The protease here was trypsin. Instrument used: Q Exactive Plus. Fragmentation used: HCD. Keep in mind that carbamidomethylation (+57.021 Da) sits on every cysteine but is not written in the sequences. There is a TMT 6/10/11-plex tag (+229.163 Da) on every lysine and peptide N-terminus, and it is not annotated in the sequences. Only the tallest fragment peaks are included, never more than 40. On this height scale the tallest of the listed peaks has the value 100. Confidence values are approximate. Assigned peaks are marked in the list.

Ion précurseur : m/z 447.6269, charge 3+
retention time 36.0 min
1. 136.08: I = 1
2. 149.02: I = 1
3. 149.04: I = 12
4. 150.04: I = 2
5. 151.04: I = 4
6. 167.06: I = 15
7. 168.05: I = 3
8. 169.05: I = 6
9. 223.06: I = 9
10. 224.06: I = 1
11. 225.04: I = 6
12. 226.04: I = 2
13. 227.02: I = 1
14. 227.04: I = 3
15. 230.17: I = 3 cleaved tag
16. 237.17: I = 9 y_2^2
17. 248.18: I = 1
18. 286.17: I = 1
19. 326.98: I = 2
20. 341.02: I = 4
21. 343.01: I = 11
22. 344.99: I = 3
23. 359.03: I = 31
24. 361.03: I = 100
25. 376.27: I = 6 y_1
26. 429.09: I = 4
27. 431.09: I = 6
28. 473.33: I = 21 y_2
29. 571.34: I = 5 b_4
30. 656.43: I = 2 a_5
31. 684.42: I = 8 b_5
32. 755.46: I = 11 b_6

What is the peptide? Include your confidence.
#1 VQGGLAIPK (very strong)

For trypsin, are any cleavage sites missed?
No missed cleavages.

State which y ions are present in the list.
y1 and y2.

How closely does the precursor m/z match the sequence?
The m/z calculates to 447.6270, so the error is -0.3 ppm.

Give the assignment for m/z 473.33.
m/z 473.33 corresponds to y_2, i.e. the last 2 residues (PK), charge 1+.